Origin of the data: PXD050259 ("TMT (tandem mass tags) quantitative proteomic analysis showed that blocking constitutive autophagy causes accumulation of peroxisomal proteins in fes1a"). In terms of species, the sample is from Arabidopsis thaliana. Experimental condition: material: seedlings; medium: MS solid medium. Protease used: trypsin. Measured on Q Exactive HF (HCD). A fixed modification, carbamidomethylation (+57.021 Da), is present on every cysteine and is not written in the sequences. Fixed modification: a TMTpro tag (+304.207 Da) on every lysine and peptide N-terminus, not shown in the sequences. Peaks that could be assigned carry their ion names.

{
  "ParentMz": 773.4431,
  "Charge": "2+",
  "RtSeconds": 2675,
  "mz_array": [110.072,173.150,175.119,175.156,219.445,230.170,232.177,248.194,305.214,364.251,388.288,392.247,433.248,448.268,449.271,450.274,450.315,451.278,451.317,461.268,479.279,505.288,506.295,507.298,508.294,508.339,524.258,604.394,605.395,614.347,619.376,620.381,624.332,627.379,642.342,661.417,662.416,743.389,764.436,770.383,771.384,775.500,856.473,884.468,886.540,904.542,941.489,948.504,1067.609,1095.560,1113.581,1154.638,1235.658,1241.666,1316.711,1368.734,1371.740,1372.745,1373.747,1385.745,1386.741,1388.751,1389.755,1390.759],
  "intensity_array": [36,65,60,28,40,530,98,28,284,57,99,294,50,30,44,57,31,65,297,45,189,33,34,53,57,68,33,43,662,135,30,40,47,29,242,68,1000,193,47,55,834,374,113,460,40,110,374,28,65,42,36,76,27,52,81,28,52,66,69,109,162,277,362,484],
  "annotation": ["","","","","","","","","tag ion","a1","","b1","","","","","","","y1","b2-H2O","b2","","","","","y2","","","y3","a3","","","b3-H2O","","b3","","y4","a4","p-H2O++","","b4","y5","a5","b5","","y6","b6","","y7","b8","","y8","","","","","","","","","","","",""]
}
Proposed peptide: SSYELGPGK (almost certain)
Elemental formula: C57[13C]14H114N12[15N]4O21; Monoisotopic mass: 1544.8696 Da; Error: +1.4 ppm; Explained intensity: 62%; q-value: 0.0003; Measured neutral mass: 1544.872 Da; Residues whose order the peaks leave open: none